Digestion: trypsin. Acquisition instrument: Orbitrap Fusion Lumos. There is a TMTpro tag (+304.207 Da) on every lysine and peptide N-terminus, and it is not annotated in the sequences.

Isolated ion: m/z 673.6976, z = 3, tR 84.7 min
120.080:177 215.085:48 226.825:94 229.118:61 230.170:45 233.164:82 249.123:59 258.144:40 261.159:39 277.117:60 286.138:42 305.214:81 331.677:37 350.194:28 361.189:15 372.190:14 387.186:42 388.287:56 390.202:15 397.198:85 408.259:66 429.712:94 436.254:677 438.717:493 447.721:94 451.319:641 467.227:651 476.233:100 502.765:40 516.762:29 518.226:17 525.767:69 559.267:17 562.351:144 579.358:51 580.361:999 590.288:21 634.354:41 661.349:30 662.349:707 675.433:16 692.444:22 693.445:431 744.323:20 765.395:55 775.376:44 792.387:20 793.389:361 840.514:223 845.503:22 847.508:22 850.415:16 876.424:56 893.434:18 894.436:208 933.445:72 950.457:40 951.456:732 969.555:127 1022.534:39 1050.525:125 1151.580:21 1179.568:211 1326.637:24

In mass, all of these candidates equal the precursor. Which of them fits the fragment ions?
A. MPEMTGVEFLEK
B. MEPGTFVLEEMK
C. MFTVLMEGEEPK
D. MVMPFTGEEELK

Option A. Matching b and y ions: 13 for A, 3 for B, 2 for C and 4 for D.

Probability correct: 0.99
Peak annotations:
120.080,F immonium
229.118,internal VE
233.164,internal FL-CO
249.123,internal EF-CO
258.144,internal TGV
261.159,internal FL
277.117,internal EF
286.138,internal GVE
305.214,cleaved tag
372.190,internal EFL-H2O
387.186,internal TGVE
390.202,internal EFL
408.259,a1
436.254,b1
451.319,y1
562.351,y2-H2O
580.361,y2
634.354,a3
662.349,b3
675.433,y3-H2O
693.445,y3
765.395,a4
775.376,b4-H2O
793.389,b4
840.514,y4
876.424,b5-H2O
894.436,b5
933.445,b6-H2O
951.456,b6
969.555,y5
1022.534,a7
1050.525,b7
1151.580,a8
1179.568,b8
1326.637,b9